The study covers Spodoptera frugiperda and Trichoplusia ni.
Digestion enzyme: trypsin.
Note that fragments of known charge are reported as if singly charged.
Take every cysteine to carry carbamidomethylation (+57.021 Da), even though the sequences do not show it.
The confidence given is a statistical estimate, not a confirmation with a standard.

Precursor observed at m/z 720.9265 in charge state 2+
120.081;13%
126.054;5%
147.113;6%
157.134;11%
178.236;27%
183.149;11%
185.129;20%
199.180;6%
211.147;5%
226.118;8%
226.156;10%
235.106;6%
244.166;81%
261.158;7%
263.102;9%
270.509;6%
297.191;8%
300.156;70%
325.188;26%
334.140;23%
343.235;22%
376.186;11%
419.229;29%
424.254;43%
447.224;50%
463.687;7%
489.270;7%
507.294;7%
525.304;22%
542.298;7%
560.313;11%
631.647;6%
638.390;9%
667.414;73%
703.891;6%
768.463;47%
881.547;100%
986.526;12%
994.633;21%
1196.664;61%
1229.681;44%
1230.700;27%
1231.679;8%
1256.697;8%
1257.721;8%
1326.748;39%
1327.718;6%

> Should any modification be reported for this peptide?
None to report.

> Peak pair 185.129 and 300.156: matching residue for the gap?
With a residue mass of 115.027, aspartate (D) matches the gap of 115.027.

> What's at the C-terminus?
It is lysine (K).

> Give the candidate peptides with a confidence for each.
IADFILTPGAVVPK, 99%

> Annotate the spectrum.
147.113 (y1), 244.166 (y2), 343.235 (y3), 667.414 (y7), 768.463 (y8), 881.547 (y9), 994.633 (y10), 185.129 (b2), 300.156 (b3), 447.224 (b4), 560.313 (b5), 226.156 (y2-H2O), 542.298 (b5-H2O), 157.134 (a2), 419.229 (a4), 226.118 (PGA internal), 235.106 (DF-CO internal), 261.158 (FI internal), 263.102 (DF internal), 325.188 (PGAV internal), 334.140 (ADF internal), 376.186 (DFI internal), 424.254 (PGAVV internal), 489.270 (DFIL internal), 120.081 (Imm-F)

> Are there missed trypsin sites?
Missed sites: 0.

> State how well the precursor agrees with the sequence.
The error is -0.2 ppm, given a calculated m/z of 720.9267.

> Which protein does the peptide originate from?
Carboxylic ester hydrolase (LOC113497344, A0A7E5VX24, Trichoplusia ni), residues 356 to 369.